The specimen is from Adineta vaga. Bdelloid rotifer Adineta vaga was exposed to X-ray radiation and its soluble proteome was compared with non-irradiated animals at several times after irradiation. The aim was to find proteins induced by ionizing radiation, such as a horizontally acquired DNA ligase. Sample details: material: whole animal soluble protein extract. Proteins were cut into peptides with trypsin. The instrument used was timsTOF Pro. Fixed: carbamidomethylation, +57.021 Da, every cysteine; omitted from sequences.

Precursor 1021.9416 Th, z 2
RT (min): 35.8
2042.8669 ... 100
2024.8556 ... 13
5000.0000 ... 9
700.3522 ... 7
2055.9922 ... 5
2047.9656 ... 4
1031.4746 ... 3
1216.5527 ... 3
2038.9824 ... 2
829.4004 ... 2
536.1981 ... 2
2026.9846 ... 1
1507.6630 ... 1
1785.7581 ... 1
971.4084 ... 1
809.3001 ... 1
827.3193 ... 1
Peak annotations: 2042.8669 -> precursor, 700.3522 -> y5, 1031.4746 -> y8, 1216.5527 -> y10, 829.4004 -> y6, 536.1981 -> b4, 1507.6630 -> y12, 1785.7581 -> y14, 809.3001 -> b6-H2O, 827.3193 -> b6
Best candidate: EQYDQYGQAMEPQYHR [90%]
PTMs: none
Elemental formula: C88H123N25O30S
Monoisotopic mass: 2041.8588 Da
Precursor mass error: +4.8 ppm
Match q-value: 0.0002
Observed mass: 2041.869 Da